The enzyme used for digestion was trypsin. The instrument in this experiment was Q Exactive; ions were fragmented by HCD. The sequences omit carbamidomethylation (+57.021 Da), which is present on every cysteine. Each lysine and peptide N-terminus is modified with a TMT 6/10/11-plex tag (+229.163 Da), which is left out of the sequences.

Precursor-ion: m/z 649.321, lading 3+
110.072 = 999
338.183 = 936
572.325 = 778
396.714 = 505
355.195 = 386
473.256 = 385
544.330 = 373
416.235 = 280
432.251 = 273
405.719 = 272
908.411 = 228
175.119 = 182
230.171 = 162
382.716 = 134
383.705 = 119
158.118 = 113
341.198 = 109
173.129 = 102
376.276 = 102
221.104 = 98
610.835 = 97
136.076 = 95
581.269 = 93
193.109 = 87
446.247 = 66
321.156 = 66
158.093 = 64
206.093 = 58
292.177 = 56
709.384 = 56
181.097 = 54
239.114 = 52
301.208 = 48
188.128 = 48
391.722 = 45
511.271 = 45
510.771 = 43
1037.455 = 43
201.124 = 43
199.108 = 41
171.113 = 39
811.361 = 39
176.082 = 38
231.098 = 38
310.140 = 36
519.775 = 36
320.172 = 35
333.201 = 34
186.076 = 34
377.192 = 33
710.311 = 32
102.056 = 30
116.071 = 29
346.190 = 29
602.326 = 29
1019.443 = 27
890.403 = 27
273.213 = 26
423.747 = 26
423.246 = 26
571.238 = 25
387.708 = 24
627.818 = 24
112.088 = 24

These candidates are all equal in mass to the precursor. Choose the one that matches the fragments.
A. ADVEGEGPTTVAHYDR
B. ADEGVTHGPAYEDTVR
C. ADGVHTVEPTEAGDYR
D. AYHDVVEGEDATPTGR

C fits best.

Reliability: very high
Peaks accounted for:
immonium E	102.06
immonium H	110.07
immonium R-NH3	112.09
immonium Y	136.08
y1-NH3	158.09
internal PT-CO	171.11
internal TV-CO	173.13
y1	175.12
internal PT-H2O	181.10
internal PT	199.11
internal TV	201.12
internal HT-H2O	221.10
whole tag	230.17
internal TE	231.10
internal HT	239.11
a1	273.21
b1	301.21
y2-H2O	320.17
y2-NH3	321.16
y2	338.18
b5-H2O++	346.19
b5++	355.20
b6-H2O++	396.71
b6++	405.72
b2	416.24
b7-H2O++	446.25
b3	473.26
b8-H2O++	510.77
b8-H2O++ M+1	511.27
b8++	519.78
a4	544.33
internal PTEAGD	571.24
b4	572.33
y5	581.27
b5	709.38
y6	710.31
y7	811.36
y8-H2O	890.40
y8	908.41
y9-H2O	1019.44
y9	1037.46